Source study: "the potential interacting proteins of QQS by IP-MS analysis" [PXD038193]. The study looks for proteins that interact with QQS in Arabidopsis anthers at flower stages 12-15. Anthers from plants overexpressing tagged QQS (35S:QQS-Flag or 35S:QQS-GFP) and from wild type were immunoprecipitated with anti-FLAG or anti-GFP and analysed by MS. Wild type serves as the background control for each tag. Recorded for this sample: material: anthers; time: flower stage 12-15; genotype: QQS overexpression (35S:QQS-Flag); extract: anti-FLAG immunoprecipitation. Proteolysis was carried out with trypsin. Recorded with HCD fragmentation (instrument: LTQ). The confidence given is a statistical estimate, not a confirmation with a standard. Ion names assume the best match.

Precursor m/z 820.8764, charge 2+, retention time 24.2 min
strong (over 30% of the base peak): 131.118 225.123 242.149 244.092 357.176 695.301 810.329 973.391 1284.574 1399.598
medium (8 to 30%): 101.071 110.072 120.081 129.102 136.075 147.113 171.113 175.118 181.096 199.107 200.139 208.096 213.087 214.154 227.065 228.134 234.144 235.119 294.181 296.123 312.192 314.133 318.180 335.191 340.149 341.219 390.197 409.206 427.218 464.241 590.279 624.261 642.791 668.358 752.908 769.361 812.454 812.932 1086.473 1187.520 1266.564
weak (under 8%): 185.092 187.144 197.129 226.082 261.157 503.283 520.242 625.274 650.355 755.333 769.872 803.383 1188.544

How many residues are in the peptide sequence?
Number of residues: 14.

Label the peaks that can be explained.
147.11  y1
234.14  y2
335.19  y3
624.26  y5
695.30  y6
810.33  y7
973.39  y8
1086.47  y9
1187.52  y10
1284.57  y11
642.79  y11 2+
1399.60  y12
242.15  b2
357.18  b3
668.36  b6
129.10  y1-H2O
1266.56  y11-H2O
755.33  y13-H2O 2+
225.12  b2-NH3
340.15  b3-NH3
650.36  b6-H2O
214.15  a2
171.11  int PT-CO
181.10  int PT-H2O
185.09  int DP-CO
199.11  int PT
213.09  int DP
244.09  int QD
294.18  int PTL-H2O
296.12  int DPT-H2O
312.19  int PTL
314.13  int DPT
427.22  int DPTL
590.28  int PTLYD
101.07  immonium Q
136.08  immonium Y

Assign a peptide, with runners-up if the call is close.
{"LQDPTLYDAC[Carbamidomethyl]ETSK": "99%"}

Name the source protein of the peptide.
Subtilisin-like protease SBT1.4 (SBT1.4, Q9LVJ1), residues 645 to 658; number of other genes with the same peptide: 2.

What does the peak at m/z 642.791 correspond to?
The identity of the m/z 642.791 peak is y11 2+: the last 11 residues (PTLYDACETSK), charge 2+.